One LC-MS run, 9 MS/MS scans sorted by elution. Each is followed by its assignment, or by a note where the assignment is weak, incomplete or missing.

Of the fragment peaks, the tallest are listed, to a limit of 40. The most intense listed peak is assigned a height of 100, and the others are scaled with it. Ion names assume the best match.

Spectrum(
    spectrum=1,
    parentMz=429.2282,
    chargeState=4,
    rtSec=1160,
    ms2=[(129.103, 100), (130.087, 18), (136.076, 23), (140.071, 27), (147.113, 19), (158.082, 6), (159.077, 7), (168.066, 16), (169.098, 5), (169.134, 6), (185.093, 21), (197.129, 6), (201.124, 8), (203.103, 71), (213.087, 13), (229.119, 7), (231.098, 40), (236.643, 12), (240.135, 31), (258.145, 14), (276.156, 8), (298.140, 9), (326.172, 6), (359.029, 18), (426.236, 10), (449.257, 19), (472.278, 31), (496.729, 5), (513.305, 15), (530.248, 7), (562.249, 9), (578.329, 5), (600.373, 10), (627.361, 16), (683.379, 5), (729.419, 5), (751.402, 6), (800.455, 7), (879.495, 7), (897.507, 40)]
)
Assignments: none
Peptide call: not identified

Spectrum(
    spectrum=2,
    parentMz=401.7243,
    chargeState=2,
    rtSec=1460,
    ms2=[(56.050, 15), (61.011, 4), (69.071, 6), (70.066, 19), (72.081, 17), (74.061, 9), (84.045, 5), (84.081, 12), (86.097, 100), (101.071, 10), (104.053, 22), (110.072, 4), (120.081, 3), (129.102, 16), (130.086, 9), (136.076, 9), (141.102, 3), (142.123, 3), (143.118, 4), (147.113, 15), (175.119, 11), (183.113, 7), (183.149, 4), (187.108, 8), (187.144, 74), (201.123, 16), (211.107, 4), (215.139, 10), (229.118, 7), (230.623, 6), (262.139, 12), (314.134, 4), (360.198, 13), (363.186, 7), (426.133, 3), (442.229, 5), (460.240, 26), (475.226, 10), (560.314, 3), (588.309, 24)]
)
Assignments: 70.066 imm. P; 72.081 imm. V; 74.061 imm. T; 84.045 imm. E-H2O; 84.081 imm. K-NH3; 86.097 imm. L/I; 129.102 y1-H2O; 130.086 y1-NH3; 147.113 y1; 201.123 a2; 211.107 b2-H2O; 229.118 b2; 230.623 y4^2; 262.139 y2; 314.134 PTD internal; 363.186 y3; 442.229 y4-H2O; 460.240 y4
Peptide call: EVIPTDK at M+1
Probability: 90%

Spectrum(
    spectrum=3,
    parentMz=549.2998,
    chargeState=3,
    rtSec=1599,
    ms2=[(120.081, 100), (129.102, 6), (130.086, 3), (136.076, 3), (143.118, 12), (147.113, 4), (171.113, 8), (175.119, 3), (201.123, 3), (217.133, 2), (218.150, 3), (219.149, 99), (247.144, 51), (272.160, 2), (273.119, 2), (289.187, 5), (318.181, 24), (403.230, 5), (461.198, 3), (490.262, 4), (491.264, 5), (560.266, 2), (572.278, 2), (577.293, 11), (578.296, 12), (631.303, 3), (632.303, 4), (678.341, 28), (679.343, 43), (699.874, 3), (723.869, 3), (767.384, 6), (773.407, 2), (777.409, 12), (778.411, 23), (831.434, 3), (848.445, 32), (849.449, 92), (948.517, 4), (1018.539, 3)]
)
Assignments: none
Peptide call: not identified
Seems to contain ions of: FVAVTSSNAAK/2 at m/z 547.80, with 147.113 y1; 218.150 y2; 247.144 b2; 289.187 y3; 318.181 b3; 403.230 y4; 490.262 y5; 577.293 y6; 678.341 y7; 777.409 y8; 848.445 y9

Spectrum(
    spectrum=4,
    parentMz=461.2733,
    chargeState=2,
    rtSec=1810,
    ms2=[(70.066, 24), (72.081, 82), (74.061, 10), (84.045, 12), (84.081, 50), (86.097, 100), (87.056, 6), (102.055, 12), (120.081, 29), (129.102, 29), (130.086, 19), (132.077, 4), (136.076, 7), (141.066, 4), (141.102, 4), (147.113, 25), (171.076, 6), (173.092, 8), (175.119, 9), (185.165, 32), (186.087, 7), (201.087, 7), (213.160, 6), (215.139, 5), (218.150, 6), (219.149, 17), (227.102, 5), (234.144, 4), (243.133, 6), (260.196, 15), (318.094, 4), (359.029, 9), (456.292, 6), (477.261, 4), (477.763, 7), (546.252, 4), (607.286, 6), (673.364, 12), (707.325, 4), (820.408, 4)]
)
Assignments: none
Peptide call: unidentified

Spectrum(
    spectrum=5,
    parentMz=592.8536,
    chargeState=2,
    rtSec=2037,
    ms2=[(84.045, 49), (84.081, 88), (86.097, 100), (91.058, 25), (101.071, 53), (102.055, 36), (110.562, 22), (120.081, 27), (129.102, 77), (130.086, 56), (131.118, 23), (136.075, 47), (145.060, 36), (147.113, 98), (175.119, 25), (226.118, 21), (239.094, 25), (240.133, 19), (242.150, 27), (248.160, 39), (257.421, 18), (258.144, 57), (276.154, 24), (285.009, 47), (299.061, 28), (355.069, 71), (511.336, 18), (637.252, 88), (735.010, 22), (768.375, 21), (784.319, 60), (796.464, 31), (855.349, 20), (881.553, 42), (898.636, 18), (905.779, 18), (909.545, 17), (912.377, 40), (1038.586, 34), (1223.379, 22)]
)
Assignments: 84.045 imm. E-H2O; 84.081 imm. K-NH3; 86.097 imm. L/I; 101.071 imm. Q; 102.055 imm. E; 129.102 y1-H2O; 130.086 y1-NH3; 147.113 y1; 242.150 b2; 258.144 y2-H2O; 276.154 y2; 511.336 b4; 796.464 b7; 881.553 a8; 909.545 b8; 1038.586 b9
Peptide call: IQLRPTSIEK
Probability: 90%

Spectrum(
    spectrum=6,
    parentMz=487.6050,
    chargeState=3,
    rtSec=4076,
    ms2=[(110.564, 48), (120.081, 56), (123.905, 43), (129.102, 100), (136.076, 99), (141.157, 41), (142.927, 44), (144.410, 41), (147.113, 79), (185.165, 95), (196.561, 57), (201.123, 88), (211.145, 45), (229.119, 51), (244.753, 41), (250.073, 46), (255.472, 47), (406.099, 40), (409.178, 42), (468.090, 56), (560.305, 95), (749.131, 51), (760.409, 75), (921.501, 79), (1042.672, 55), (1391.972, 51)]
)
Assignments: none
Peptide call: no confident match

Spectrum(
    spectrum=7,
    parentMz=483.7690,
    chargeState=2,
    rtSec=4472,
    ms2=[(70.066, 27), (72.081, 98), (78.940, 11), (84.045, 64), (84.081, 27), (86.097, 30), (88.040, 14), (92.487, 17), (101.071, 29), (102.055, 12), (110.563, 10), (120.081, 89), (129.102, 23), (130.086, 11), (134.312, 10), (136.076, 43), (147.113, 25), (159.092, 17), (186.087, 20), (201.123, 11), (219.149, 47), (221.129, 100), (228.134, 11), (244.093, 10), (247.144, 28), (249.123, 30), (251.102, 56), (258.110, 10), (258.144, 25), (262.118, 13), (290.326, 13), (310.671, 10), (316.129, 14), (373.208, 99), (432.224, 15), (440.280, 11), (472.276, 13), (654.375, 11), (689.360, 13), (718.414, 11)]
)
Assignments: 70.066 imm. P; 72.081 imm. V; 84.045 imm. E-H2O; 84.081 imm. K-NH3; 102.055 imm. E; 120.081 imm. F; 129.102 y1-H2O; 130.086 y1-NH3; 147.113 y1; 219.149 FV-CO internal; 221.129 a2; 247.144 FV internal; 249.123 b2; 258.144 y2-H2O; 373.208 y3; 472.276 y4; 718.414 y6
Peptide call: TFVFVPEK
Probability: 75%

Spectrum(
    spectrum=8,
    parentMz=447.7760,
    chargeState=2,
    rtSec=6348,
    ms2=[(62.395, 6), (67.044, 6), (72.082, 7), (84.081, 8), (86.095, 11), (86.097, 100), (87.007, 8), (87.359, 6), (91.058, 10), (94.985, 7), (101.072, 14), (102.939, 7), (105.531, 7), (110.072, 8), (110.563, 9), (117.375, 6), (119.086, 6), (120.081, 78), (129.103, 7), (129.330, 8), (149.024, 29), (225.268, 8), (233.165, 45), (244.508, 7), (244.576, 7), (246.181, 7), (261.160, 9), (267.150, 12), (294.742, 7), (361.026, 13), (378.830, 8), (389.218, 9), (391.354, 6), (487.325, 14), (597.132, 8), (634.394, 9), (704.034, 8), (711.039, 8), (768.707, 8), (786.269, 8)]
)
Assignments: none
Peptide call: not identified

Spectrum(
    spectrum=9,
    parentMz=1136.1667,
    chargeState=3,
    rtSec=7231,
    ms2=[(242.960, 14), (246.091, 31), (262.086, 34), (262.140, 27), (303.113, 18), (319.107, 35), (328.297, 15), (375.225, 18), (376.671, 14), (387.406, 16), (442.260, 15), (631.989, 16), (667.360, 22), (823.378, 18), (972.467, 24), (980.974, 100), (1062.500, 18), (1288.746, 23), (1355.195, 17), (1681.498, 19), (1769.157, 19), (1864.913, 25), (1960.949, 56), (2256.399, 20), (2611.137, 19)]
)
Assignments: none
Peptide call: no confident match

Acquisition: The sample comes from Sparus aurata. Label-free shotgun proteomics of gilthead seabream liver to characterise the hepatic stress response. Three separate trials (overcrowding, repeated net handling with air exposure, and hypoxia) each compared a control group with a challenged group in triplicate tanks, with two fish sampled per tank. Experimental condition: material: liver; trial: overcrowding; time: 54 days. Protease: trypsin. MS instrument: Q Exactive.